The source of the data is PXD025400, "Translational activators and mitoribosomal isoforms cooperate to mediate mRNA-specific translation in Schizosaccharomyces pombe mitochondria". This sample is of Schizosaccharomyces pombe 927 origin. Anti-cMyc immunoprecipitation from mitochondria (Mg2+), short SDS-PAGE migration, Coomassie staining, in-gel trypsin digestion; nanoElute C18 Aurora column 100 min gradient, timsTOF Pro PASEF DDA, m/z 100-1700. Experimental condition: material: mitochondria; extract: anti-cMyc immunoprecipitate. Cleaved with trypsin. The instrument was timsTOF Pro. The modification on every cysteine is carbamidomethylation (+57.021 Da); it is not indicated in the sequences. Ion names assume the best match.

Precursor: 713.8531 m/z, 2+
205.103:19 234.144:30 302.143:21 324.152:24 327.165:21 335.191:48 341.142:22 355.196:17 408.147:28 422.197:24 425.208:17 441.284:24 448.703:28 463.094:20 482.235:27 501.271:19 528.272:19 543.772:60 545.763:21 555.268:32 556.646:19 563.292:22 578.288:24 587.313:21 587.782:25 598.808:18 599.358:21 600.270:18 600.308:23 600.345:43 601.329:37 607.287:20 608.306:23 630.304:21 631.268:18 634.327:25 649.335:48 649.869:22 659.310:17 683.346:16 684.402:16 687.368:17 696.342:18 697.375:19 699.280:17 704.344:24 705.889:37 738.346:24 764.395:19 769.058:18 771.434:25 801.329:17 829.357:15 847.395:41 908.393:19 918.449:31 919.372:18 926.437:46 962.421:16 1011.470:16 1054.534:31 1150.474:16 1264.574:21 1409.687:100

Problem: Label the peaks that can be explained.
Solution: 234.144 y2, 335.191 y3, 501.271 b5, 563.292 y10++, 598.808 y11++, 630.304 b6, 634.327 y6, 649.335 y12++, 908.393 b8, 926.437 y8, 962.421 b9-NH3, 1054.534 y9

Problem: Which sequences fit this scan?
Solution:
- ETAAKEYDALTSK (confidence 99%)

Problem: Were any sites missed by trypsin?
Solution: 1, on the C-terminal side of K5.